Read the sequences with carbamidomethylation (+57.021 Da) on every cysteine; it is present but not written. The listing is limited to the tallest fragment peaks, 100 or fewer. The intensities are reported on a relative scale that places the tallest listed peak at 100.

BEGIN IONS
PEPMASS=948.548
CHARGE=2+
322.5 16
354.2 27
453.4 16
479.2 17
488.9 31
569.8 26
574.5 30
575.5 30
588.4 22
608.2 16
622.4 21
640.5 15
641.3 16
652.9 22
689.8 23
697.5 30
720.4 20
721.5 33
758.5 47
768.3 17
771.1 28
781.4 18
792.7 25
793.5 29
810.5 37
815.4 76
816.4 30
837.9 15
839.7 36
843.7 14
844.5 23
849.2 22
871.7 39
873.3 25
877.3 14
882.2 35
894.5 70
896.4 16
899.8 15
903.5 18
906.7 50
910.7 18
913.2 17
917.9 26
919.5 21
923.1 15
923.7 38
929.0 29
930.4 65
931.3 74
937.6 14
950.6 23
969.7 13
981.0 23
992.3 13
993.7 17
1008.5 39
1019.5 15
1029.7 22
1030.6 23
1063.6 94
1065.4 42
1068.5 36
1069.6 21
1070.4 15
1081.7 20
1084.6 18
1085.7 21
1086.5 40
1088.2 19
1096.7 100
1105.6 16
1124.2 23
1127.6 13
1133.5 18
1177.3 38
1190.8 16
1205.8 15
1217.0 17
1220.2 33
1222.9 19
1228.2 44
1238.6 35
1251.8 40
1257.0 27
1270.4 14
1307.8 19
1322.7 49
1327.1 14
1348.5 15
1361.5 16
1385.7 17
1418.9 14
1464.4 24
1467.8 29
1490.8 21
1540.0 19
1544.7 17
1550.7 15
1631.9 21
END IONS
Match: GSIVAVIGLGTIGLAAADAAR
ID confidence: 99%
Other contenders: none found
Theoretical neutral mass: 1895.0840 Da | Intensity explained: 22% | Bonds covered: 9 of 20 | From protein: Enoyl reductase (ER) domain-containing protein (KP509_07G087600, A0A8T2UKD5) | Taxon: Ceratopteris richardii | Residues whose order the peaks leave open: G1-V4, A5-I7, T11-I12, A16-R21
Fragment ions: y6 at 574.5, y8 at 758.5, y9 at 815.4, y11 at 1029.7, y12 at 1086.5, y17 at 1540.0, b7 at 640.5, b8 at 697.5, b9 at 810.5, b12 at 1081.7, b14 at 1251.8, b15 at 1322.7, b7-H2O at 622.4, b11-H2O at 950.6, b12-H2O at 1063.6, y9 13C at 816.4

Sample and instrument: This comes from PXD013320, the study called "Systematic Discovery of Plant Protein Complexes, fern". Source organism: Ceratopteris richardii. Sample conditions: run type: fraction series; material: frond extract; extract: native extract, size exclusion chromatography. Proteolysis was carried out with trypsin. Spectrometer: Orbitrap Fusion. MS2 resolution: low (0.5 m/z tolerance).